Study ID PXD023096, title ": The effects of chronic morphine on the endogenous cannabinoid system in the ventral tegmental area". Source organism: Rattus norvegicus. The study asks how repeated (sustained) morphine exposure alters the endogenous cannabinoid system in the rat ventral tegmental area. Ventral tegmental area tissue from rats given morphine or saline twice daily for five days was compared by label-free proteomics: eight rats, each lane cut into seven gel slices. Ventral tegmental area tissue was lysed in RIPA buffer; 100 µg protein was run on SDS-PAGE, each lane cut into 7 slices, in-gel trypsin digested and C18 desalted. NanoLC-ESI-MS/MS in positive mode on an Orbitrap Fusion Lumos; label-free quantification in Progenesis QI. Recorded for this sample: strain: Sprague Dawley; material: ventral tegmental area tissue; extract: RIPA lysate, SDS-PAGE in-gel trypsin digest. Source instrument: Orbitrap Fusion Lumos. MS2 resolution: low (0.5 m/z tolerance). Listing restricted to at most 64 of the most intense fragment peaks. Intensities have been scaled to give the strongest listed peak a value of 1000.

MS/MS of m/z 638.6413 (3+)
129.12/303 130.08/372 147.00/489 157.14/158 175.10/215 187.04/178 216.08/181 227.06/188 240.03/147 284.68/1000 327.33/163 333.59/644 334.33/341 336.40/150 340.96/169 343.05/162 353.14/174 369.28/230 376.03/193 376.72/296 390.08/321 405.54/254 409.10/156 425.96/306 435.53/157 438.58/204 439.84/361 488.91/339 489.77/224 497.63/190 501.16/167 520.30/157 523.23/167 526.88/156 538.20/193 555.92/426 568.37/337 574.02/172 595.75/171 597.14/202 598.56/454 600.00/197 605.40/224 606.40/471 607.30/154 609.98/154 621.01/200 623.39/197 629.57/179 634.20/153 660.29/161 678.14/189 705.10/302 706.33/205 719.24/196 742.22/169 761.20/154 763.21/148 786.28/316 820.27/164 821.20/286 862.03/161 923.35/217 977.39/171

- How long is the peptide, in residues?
  19 residues.

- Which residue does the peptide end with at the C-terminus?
  K, lysine.

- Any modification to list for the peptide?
  Yes. Modification entry: phosphorylation on S4.

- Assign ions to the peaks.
  y1 = 147.00 | y4 = 390.08 | y7 = 605.40 | y9 = 821.20 | y13^2+ = 568.37 | b2^2+ = 157.14 | b5^2+ = 333.59 | b7^2+ = 425.96 | b9^2+ = 497.63 | b4-H3PO4^2+ = 227.06 | b5-H3PO4^2+ = 284.68 | b6-H2O = 761.20 | b7-H3PO4^2+ = 376.72 | b11-H3PO4^2+ = 555.92 | b16-H3PO4^2+ = 742.22 | b17-H3PO4^2+ = 786.28 | a1 or y1-H2O = 129.12

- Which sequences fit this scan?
  RRAS[Phospho]DLAGSVDTGSAGSVK
Probability correct: 0.99